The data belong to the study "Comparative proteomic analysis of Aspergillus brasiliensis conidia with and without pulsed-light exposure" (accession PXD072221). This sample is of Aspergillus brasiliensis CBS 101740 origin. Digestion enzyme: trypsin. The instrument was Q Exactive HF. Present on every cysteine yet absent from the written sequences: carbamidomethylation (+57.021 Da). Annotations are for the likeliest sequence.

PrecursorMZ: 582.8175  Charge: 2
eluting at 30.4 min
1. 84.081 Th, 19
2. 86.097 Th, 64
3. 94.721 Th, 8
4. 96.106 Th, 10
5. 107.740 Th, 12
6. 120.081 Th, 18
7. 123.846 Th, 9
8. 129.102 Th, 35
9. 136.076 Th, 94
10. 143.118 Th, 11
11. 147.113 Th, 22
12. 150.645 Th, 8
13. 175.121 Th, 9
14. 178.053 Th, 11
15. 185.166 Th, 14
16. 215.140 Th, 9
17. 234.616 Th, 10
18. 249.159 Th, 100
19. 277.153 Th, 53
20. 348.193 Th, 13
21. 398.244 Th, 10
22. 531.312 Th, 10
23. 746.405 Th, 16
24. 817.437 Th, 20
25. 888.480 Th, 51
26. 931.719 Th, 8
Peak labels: 147.113 = y1; 531.312 = y5; 746.405 = y7; 817.437 = y8; 888.480 = y9; 277.153 = b2; 348.193 = b3; 129.102 = y1-H2O; 249.159 = a2; 84.081 = imm(K-NH3); 86.097 = imm(L/I); 136.076 = imm(Y)
Possible sequences:
#1 LYAASQIEAAK (confidence 0.99)
Modifications: none
Elemental formula: C52H85N13O17
Backbone bonds with an ion: 5 of 10
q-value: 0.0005
Taxon: Aspergillus brasiliensis
Neutral mass: 1163.620 Da